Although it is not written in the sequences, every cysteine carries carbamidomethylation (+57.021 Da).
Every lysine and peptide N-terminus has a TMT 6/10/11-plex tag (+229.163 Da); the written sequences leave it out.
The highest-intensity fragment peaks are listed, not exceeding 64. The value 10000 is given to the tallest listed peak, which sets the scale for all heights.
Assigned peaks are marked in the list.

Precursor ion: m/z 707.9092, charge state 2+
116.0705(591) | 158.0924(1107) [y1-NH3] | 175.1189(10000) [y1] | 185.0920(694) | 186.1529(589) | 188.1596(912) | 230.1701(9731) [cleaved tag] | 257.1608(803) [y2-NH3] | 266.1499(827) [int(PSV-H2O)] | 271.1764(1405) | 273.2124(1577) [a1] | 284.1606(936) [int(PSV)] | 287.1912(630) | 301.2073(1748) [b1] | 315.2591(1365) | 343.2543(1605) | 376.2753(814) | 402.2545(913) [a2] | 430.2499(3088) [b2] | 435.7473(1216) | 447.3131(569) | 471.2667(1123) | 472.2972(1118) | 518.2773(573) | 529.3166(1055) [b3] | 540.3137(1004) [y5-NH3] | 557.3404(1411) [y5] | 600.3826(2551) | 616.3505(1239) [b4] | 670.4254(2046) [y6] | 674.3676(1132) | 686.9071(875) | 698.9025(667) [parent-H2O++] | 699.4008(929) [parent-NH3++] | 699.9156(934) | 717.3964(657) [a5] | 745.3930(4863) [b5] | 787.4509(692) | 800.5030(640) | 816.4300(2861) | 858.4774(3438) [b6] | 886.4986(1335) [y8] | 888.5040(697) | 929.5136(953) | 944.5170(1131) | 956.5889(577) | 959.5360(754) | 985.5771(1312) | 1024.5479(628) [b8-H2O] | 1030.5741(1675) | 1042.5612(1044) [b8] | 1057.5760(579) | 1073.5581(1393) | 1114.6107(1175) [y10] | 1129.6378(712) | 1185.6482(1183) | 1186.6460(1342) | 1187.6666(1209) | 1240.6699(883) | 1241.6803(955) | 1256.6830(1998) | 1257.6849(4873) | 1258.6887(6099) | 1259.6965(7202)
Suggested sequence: AEVSELPSVVR (0.99)
PTMs: only the fixed ones | Elemental formula: C59[13C]4H108N15[15N]O20 | Calculated mass: 1413.8030 Da | Error: +0.6 ppm | Cleavages seen: 8 of 10 | Taxon: Rattus norvegicus | Observed mass: 1413.804 Da | Order taken from the database: P7-S8

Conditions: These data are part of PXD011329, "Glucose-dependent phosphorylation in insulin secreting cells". The sample is from Rattus norvegicus. Sample conditions: strain: INS-1E; material: cell lysate; medium: Krebs-Ringer bicarbonate HEPES buffer; multiplexed conditions: high glucose 16.7 mM and low glucose 2.5 mM at 5, 30 and 60 min. Proteolysis: trypsin. Measurements were performed with LTQ Orbitrap Elite as the instrument.